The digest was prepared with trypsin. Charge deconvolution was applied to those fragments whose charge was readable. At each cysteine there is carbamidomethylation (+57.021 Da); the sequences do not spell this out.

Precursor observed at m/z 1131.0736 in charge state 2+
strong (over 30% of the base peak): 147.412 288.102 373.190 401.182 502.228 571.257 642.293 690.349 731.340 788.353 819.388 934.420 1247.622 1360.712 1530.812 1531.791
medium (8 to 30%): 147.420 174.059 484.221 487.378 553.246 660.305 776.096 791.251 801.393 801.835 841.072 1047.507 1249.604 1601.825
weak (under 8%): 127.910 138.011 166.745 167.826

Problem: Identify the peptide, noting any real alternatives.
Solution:
#1 [Acetyl]-MNITSAAGIISLLDEPMSEVK - 0.99

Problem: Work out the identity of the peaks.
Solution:
  690.349 y6
  819.388 y7
  934.420 y8
  1047.507 y9
  1247.622 y11
  1360.712 y12
  1530.812 y14
  1601.825 y15
  174.059 b1
  288.102 b2
  401.182 b3
  502.228 b4
  660.305 b6
  731.340 b7
  788.353 b8
  801.393 y7-H2O
  484.221 b4-H2O
  571.257 b5-H2O
  642.293 b6-H2O
  373.190 a3

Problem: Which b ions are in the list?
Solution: b1, b2, b3, b4, b6, b7 and b8.

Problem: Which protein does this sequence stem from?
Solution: 26S proteasome non-ATPase regulatory subunit 1 (LOC118267453, A0A2H1W0Q6, Spodoptera frugiperda), residues 1 to 21.